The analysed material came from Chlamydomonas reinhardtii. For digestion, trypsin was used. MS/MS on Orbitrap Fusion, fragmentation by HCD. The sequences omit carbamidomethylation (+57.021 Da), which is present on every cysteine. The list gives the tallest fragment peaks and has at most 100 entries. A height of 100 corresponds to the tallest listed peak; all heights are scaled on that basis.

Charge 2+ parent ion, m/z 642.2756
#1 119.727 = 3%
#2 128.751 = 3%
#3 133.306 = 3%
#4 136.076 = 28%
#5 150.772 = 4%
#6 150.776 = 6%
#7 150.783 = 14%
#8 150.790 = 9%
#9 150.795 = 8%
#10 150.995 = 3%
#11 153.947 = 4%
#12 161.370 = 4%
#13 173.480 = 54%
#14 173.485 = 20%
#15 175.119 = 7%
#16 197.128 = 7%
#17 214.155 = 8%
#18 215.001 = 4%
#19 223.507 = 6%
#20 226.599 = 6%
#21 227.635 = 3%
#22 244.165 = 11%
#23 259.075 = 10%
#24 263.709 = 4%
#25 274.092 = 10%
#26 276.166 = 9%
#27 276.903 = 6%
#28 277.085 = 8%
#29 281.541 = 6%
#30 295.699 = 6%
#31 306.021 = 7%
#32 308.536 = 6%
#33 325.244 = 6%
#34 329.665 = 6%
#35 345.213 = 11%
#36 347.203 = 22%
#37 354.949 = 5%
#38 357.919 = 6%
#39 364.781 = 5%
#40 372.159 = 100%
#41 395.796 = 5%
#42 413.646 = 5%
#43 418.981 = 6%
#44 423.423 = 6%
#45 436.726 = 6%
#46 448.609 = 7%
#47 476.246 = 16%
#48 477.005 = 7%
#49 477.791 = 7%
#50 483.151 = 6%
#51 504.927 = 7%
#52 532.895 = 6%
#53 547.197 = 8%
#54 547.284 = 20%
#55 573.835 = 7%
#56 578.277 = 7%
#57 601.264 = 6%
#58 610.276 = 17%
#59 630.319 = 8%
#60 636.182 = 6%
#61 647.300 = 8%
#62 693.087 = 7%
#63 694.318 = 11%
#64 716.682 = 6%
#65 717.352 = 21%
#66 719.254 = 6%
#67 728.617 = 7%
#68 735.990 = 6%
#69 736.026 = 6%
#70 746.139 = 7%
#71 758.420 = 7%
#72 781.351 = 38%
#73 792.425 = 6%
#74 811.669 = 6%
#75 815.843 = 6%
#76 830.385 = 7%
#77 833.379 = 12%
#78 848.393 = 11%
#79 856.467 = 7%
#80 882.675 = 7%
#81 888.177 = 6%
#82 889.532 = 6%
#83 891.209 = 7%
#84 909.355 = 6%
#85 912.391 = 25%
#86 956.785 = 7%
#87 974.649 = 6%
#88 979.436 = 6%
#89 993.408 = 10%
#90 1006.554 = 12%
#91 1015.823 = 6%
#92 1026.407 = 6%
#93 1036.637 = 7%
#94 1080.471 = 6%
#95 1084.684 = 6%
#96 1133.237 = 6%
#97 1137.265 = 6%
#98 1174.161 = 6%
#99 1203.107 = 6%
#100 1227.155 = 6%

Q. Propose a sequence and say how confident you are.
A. [-17.0265]-QLM[+15.9949]MSM[+15.9949]AEATR
Reliability: very high
Next best: none close

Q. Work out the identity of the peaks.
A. {"y1": 175.12, "a2": 197.13, "y2": 276.17, "y3": 347.20, "b3": 372.16, "y4": 476.25, "y5": 547.28, "precursor-CH4SO²⁺": 610.28, "y6-CH4SO": 630.32, "y6": 694.32, "y7-CH4SO": 717.35, "b6-H2O": 719.25, "y7": 781.35, "y8-CH4SO": 848.39, "y8": 912.39}

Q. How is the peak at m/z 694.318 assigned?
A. m/z 694.318: y6, the last 6 residues (MAEATR), charge 1+.